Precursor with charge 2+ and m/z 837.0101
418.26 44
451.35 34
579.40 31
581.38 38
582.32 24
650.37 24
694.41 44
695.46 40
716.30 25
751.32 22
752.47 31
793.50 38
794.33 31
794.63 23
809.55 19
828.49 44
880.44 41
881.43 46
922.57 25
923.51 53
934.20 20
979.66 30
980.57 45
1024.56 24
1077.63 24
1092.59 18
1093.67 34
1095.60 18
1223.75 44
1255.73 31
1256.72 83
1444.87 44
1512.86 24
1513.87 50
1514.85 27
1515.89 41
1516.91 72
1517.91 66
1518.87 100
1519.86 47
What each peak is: 451.35 y1 +K(+304.21) | 579.40 y2 +Q | 650.37 y3 +A | 751.32 y4 +T | 880.44 y5 +E | 979.66 y6 +V | 1092.59 y7 +L | 1255.73 y8 +Y | 418.26 b1 +(+304.21)-L | 581.38 b2 +Y | 694.41 b3 +L | 793.50 b4 +V | 922.57 b5 +E | 1077.63 b7-NH3 | 828.49 precursor-H2O 2+
Top candidate: (+304.21)-LYLVETAQK(+304.21)
Certainty: high
Calculated mass: 1672.0057 Da; Explained intensity: 32%; Cleavages seen: 8 of 8; Source protein: Acetylornithine deacetylase/Succinyl-diaminopimelate desuccinylase-related deacylase (KY5_1509c, A0A291Q4V6); Protein positions: 196-204; Taxon: Streptomyces formicae

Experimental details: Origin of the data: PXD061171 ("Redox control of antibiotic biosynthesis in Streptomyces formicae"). The sample was taken from Streptomyces formicae. Enzymatic digestion was performed using trypsin. Fragmentation was carried out by CID, with Orbitrap Eclipse as the instrument. Fragment m/z values are accurate only to about 0.5.